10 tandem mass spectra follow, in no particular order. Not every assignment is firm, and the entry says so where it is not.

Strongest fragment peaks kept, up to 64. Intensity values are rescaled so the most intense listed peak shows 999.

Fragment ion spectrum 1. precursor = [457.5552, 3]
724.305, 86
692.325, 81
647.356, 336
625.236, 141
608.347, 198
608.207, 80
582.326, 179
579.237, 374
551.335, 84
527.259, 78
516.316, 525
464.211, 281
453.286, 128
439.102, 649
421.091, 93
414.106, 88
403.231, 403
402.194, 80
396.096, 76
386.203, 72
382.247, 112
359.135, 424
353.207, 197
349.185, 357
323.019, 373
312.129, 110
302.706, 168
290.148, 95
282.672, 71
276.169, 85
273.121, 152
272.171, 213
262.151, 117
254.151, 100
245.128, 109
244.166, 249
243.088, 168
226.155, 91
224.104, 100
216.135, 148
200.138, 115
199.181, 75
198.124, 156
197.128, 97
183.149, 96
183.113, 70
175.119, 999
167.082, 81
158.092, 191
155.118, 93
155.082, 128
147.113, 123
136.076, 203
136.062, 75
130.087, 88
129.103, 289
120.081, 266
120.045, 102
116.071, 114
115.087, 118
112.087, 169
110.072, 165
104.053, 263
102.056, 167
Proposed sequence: KSS[Phospho]QNVMIIDR [moderate, 70%]; alternatively KS[Phospho]SQNVMIIDR [very weak, 30%]
Too few site-determining ions to place the modification firmly.
Precursor neutral mass: 1369.644 Da
Identified fragments for the leading candidate: 104.053: imm M, 112.087: imm R-NH3, 158.092: y1-NH3, 175.119: y1, 198.124: b2-H2O, 216.135: b2, 273.121: y2-NH3, 290.148: y2, 386.203: y3-NH3, 403.231: y3, 516.316: y4, 527.259: b5-H3PO4, 608.207: b5-NH3, 625.236: b5, 647.356: y5, 724.305: b6

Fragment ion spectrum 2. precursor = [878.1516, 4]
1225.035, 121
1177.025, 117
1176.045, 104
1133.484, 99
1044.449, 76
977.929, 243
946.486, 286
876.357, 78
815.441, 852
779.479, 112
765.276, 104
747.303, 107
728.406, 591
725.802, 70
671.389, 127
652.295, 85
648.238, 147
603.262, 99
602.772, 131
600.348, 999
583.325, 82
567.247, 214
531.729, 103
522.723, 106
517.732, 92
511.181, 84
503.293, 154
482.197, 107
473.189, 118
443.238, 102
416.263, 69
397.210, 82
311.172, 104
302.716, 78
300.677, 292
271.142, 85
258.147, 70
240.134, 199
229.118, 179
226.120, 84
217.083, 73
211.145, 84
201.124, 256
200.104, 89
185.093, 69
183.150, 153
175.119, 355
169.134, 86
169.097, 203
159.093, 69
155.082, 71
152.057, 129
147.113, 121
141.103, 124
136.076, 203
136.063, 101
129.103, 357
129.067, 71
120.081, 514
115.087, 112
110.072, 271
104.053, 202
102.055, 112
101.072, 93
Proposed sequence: no peptide assigned
Precursor neutral mass: 3508.577 Da

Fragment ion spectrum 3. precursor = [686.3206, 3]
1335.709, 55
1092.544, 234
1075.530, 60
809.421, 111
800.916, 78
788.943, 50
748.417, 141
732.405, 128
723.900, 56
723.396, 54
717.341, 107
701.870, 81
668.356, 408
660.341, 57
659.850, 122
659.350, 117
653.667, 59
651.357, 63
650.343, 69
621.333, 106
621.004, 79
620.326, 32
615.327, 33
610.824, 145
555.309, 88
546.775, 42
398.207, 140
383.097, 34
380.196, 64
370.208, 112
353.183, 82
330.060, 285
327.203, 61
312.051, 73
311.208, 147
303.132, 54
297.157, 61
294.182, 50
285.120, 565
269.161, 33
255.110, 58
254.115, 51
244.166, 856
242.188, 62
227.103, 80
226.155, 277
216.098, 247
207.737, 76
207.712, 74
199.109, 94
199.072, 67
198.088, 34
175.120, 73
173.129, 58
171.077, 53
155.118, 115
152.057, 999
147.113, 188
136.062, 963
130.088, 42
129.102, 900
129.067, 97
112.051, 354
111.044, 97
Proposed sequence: unknown
Precursor neutral mass: 2055.940 Da

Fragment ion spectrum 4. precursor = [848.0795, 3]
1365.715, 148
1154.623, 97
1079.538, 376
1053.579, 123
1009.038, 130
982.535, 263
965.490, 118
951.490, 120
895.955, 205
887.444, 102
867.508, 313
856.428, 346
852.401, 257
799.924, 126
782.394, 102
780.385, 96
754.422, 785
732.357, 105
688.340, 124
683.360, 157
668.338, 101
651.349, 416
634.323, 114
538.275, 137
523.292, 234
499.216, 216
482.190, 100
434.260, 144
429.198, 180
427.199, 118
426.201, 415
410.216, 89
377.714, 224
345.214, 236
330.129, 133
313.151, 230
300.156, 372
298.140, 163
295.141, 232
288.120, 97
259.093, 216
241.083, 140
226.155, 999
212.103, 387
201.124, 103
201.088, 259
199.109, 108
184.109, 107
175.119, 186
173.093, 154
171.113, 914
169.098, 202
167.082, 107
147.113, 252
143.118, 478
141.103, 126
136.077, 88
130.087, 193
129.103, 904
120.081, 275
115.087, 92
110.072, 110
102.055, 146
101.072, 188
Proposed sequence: VAEEPKPAEQPNTADLPSRS[Phospho]PTK [moderate, 80%]; alternatively VAEEPKPAEQPNTADLPS[Phospho]RSPTK [very weak, 20%]
Too few site-determining ions to place the modification firmly.
Precursor neutral mass: 2541.217 Da
Identified fragments for the leading candidate: 101.072: imm Q, 102.055: imm E, 129.103: y1-H2O, 130.087: y1-NH3, 141.103: int(PA-CO), 143.118: a2, 147.113: y1, 169.098: int(PA), 171.113: b2, 173.093: int(TA), 184.109: int(PN-CO), 199.109: int(PT), 201.088: int(AE), 212.103: int(PN), 226.155: int(PK), 241.083: int(EE-H2O), 259.093: int(EE), 288.120: int(TAD), 295.141: int(PNT-H2O), 298.140: int(PAE), 300.156: b3, 313.151: int(PNT), 330.129: int(AEE), 345.214: y3, 377.714: y7-H3PO4++, 426.201: int(PAEQ), 427.199: int(PAEQ) isotope, 429.198: b4, 434.260: y8-H3PO4++, 499.216: int(PNTAD), 523.292: int(PKPAE), 651.349: int(PKPAEQ), 683.360: y13-H3PO4++, 732.357: y13++, 754.422: y7-H3PO4, 780.385: b15-H2O++, 852.401: y7, 867.508: y8-H3PO4, 895.955: y17-H3PO4++, 951.490: b9, 965.490: y8, 982.535: y9-H3PO4, 1053.579: y10-H3PO4, 1079.538: b10, 1154.623: y11-H3PO4, 1365.715: y13-H3PO4

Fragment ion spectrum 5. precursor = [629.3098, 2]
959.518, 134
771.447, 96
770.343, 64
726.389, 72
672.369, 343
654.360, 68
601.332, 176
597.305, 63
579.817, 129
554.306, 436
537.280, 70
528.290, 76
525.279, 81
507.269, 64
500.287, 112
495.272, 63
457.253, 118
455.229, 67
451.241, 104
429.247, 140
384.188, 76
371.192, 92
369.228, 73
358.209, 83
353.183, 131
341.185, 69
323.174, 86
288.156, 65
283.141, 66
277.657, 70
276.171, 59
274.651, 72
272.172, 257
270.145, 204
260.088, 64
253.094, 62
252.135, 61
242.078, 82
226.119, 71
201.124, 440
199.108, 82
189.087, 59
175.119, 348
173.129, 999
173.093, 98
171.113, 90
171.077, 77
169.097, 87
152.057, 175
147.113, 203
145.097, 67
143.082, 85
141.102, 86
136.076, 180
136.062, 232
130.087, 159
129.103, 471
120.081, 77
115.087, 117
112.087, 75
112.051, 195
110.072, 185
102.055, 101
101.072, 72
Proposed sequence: SLSTVATAAS[Phospho]AAK [very strong, 98%]
Modifications: phosphorylation on S10; Formula: C49H89N14O22P; Calculated mass: 1256.6013 Da; Error: +2.9 ppm; Share of listed intensity explained: 42%; Bonds covered: 4 of 12; Precursor neutral mass: 1256.605 Da; Order not fixed by the main ion series: S1-L2, T4-V5, A6-A12
Identified fragments: 129.103: y1-H2O, 130.087: y1-NH3, 147.113: y1, 173.129: a2, 201.124: b2, 270.145: b3-H2O, 288.156: b3, 358.209: y4-H3PO4, 371.192: b4-H2O, 429.247: y5-H3PO4, 500.287: y6-H3PO4, 601.332: y7-H3PO4, 672.369: y8-H3PO4, 770.343: y8, 771.447: y9-H3PO4, 959.518: y11-H3PO4

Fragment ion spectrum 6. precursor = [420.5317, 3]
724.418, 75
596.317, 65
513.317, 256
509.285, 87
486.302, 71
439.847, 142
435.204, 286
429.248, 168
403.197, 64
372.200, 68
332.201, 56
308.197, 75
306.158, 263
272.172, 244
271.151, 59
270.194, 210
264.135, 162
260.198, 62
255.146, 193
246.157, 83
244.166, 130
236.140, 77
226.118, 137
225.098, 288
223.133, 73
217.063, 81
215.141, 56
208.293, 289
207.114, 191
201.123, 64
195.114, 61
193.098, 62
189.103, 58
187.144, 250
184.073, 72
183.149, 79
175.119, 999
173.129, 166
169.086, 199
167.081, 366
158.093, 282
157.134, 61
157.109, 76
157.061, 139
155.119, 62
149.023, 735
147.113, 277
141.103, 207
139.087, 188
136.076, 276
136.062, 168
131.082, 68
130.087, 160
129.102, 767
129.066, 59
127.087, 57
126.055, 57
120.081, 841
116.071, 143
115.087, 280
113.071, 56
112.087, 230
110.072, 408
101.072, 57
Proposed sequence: RLSTS[Phospho]SIEMR [weak, 45%]; alternatively RLSTSS[Phospho]IEMR [very weak, 35%]; alternatively RLST[Phospho]SSIEMR [very weak, 10%]; alternatively RLS[Phospho]TSSIEMR [very weak, 10%]
Too few site-determining ions to place the modification firmly.
Precursor neutral mass: 1258.573 Da
Identified fragments for the leading candidate: 112.087: imm R-NH3, 127.087: b2-NH3++, 157.109: y1-H2O, 158.093: y1-NH3, 175.119: y1, 270.194: b2, 306.158: y2, 403.197: y7-H3PO4++, 435.204: y3

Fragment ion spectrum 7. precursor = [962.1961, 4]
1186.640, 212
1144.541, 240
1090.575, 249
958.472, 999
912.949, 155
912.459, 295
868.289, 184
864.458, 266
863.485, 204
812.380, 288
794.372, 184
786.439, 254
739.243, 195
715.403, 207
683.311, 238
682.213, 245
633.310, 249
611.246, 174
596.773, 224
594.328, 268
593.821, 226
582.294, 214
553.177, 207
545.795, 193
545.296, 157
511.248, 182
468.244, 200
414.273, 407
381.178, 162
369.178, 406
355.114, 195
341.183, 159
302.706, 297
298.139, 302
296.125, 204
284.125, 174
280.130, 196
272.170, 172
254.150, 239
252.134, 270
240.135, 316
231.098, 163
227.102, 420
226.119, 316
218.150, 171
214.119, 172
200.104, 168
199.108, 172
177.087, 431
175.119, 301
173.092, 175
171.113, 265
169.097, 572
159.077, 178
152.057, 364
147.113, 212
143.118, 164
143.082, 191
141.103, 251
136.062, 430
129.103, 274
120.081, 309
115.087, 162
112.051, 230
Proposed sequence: none found
Precursor neutral mass: 3844.755 Da

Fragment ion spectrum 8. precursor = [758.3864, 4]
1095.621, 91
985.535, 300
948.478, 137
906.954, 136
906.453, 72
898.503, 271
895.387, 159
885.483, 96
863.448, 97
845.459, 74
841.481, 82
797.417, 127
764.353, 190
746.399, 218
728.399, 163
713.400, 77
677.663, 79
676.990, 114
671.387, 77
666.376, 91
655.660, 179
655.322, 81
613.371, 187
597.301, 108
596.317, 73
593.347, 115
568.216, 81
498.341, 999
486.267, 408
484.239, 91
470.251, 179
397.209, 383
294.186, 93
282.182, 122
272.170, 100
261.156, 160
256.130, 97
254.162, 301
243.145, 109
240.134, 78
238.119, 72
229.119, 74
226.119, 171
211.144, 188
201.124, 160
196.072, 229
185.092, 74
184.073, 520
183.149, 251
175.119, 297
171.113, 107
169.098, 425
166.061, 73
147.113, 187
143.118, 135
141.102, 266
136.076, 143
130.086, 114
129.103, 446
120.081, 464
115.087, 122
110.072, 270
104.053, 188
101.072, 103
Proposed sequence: no reliable match
Precursor neutral mass: 3029.516 Da

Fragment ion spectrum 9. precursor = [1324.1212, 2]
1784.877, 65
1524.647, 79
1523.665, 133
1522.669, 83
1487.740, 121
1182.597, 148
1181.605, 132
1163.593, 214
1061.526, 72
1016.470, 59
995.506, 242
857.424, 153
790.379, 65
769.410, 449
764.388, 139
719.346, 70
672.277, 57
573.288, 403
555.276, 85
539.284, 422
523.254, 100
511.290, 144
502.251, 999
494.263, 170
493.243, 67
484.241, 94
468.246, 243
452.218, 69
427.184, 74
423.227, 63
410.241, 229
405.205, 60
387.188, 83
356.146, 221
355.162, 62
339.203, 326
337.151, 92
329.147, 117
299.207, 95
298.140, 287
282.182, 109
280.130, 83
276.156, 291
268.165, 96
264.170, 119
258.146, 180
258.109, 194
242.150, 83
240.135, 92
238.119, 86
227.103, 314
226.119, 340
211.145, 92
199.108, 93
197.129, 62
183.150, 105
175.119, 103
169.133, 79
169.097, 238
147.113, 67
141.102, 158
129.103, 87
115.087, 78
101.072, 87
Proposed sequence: not identified
Precursor neutral mass: 2646.228 Da

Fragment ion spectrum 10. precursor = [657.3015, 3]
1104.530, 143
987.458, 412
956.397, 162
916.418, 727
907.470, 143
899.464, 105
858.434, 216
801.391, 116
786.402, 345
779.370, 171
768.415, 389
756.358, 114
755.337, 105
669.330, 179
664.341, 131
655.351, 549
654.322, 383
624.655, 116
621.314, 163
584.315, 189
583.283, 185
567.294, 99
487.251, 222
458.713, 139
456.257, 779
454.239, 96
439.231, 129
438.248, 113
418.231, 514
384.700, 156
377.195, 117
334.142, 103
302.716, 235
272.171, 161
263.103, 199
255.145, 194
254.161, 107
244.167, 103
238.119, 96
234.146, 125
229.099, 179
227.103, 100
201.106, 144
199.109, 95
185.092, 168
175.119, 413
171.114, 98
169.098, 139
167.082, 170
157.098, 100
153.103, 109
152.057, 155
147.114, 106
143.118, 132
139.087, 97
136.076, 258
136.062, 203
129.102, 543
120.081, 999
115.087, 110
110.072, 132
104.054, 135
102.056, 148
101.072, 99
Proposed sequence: RPAEEAFDAVEGLS[Phospho]PSSK [very strong, 98%]
Modifications: phosphorylation on S14; Formula: C81H129N22O33P; Calculated mass: 1968.8830 Da; Error: -0.2 ppm; Share of listed intensity explained: 41%; Bonds covered: 11 of 17; Precursor neutral mass: 1968.883 Da; Order not fixed by the main ion series: R1-P2, A3-E4, V10-E11, G12-S14, P15-S16
Identified fragments: 102.056: imm E, 120.081: imm F, 129.102: y1-H2O, 147.114: y1, 201.106: y4-NH3++, 234.146: y2, 254.161: b2, 334.142: int(AFD), 418.231: y4, 454.239: b4, 458.713: b8++, 487.251: y5-H3PO4, 583.283: b5, 654.322: b6, 755.337: y7, 786.402: y8-H3PO4, 801.391: b7, 916.418: b8, 987.458: b9

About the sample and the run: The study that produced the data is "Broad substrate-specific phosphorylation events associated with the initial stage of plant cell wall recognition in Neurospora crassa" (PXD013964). The sample material stems from Neurospora crassa. The data come from Q Exactive.